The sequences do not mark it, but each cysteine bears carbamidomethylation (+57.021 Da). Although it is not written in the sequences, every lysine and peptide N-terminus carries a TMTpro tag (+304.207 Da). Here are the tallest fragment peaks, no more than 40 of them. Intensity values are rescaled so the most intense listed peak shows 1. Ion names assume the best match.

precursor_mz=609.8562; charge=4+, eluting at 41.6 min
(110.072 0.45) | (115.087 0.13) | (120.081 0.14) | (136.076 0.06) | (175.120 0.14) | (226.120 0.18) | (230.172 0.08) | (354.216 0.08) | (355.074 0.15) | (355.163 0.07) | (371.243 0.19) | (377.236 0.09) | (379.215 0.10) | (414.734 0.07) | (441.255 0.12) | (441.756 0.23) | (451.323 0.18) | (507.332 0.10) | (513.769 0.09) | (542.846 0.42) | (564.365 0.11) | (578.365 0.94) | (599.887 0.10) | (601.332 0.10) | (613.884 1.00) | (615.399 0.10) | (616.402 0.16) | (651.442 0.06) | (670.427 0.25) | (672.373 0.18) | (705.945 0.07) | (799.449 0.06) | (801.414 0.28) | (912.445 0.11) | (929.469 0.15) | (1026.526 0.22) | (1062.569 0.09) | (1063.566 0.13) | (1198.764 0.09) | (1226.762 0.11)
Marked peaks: 175.12 (y1), 371.24 (y3), 601.33 (y5), 672.37 (y6), 801.41 (y7), 929.47 (y8), 1026.53 (y9), 513.77 (y9++), 507.33 (b7++), 542.85 (b8++), 578.37 (b9++), 1226.76 (b10), 613.88 (b10++), 670.43 (b11++), 705.95 (b12++), 354.22 (y3-NH3), 912.45 (y8-NH3), 1198.76 (a10), 226.12 (PQ internal), 355.16 (PQE internal)
Best hit: VRPGSVLAAALAPQEATEPVR
Assignment confidence: 0.99
Modified residues: only the fixed ones; Elemental formula: C101[13C]7H183N29[15N]2O32; Precursor mass error: +5.6 ppm; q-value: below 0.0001; Protein: G protein-regulated inducer of neurite outgrowth 1 (Gprin1, Q3UNH4); Position in protein: 813-833; Order taken from the database: V1-L7, T17-E18, P19-V20

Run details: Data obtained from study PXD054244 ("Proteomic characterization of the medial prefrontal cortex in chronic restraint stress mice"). The sample originates from Mus musculus. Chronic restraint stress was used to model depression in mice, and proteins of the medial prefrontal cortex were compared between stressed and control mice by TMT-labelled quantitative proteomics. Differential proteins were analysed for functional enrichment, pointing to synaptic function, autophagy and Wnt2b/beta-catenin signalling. The sample: material: medial prefrontal cortex. For digestion, trypsin was used. MS/MS acquired on Orbitrap Fusion Lumos.